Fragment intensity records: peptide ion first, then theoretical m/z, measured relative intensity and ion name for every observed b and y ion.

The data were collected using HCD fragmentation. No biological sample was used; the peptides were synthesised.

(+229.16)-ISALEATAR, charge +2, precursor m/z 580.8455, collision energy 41
175.119 100 y1
246.156 16 y2
343.254 38 b1
347.204 10 y3
418.241 56 y4
430.286 33 b2
501.323 74 b3
547.283 9 y5
614.407 75 b4
660.367 11 y6
731.405 14 y7
743.450 88 b5
814.487 36 b6
818.437 60 y8
915.535 9 b7

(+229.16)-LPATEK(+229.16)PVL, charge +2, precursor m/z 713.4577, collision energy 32
231.170 2 y2
328.223 4 y3
343.254 100 b1
440.307 2 b2
511.344 3 b3
542.334 10 y8++
549.850 27 b6++
598.376 3 b7++
612.392 3 b4
647.910 23 b8++
685.481 10 y4
741.434 7 b5
814.524 3 y5
915.571 5 y6
986.608 3 y7
1083.661 78 y8
1098.692 1 b6

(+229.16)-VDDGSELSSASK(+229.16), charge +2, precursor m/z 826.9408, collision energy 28
329.239 29 b1
376.276 20 y1
444.266 45 b2
463.308 18 y2
534.345 9 y3
559.292 100 b3
616.314 6 b4
621.377 14 y4
703.346 6 b5
708.409 22 y5
821.493 24 y6
832.389 22 b6
945.473 13 b7
950.536 6 y7
1032.505 8 b8
1037.568 4 y8
1094.589 69 y9
1190.574 7 b10
1209.616 21 y10
1277.606 5 b11
1324.643 17 y11

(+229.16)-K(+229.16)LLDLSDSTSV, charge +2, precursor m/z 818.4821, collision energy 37
118.086 2 y1
205.118 13 y2
306.166 2 y3
521.357 16 b5++
564.873 15 b6++
587.428 9 b1
622.387 100 b7++
665.903 31 b8++
700.512 4 b2
716.427 13 b9++
759.943 5 b10++
813.596 3 b3
928.623 19 b4
1041.707 3 b5
1128.739 3 b6
1243.766 8 b7
1330.798 2 b8

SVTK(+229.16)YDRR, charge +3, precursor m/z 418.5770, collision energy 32
166.114 100 y2++
175.119 55 y1
187.108 25 b2
223.627 4 y3++
331.220 23 y2
534.312 23 y6++
540.306 13 b7++
609.310 5 y4
645.413 5 b4
923.504 53 b6

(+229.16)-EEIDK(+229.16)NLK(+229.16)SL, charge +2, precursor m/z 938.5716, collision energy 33
359.213 20 b1
488.255 20 b2
576.392 17 y3
580.892 100 y6++
594.337 2 b6++
601.339 12 b3
638.405 7 y7++
650.879 9 b7++
689.476 8 y4
694.948 13 y8++
716.366 58 b4
759.469 26 y9++
803.519 9 y5
829.508 88 b8++
873.024 39 b9++
1073.624 8 b5
1160.777 36 y6
1187.667 8 b6
1275.804 11 y7
1300.751 9 b7
1388.888 5 y8
1517.930 7 y9

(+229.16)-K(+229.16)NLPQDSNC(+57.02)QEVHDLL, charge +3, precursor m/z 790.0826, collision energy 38
132.102 2 y1
245.186 2 y2
294.218 8 b1++
351.239 42 b2++
407.781 68 b3++
456.308 5 b4++
497.272 21 y4
520.337 31 b5++
577.850 100 b6++
587.428 14 b1
596.340 5 y5
621.366 32 b7++
678.388 55 b8++
701.471 19 b2
725.383 5 y6
758.403 43 b9++
814.555 28 b3
822.432 44 b10++
886.954 75 b11++
936.488 19 b12++
1039.666 3 b5
1154.693 6 b6
1214.547 3 y10
1355.768 5 b8

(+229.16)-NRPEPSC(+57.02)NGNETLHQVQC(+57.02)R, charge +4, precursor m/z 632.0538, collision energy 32
363.708 25 b4++
414.201 88 y6++
463.208 25 y3
521.267 25 y8++
562.277 50 y4
612.627 38 b14+++
621.298 25 b9++
655.313 38 b15+++
678.320 38 b10++
688.336 12 b16+++
690.335 88 y5
742.841 50 b11++
784.365 38 b18+++
793.365 100 b12++
827.394 50 y6
849.907 88 b13++
900.399 12 y15++

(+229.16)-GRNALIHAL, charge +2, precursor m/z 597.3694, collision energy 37
132.102 3 y1
203.139 4 y2
287.192 1 b1
314.690 6 b4++
340.198 27 y3
371.232 24 b5++
427.774 31 b6++
443.293 3 b2
453.282 3 y4
496.304 100 b7++
531.822 30 b8++
557.336 2 b3
628.373 5 b4
741.457 22 b5
854.541 42 b6
991.600 2 b7

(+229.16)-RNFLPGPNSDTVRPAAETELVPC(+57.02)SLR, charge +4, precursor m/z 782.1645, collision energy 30
380.737 33 b4++
632.318 100 y5
664.351 33 b10++
760.467 33 b4
761.396 67 b19+++
789.397 33 y22+++
799.090 67 b20+++
832.113 33 b21+++
899.978 33 y16++
1183.592 33 y22++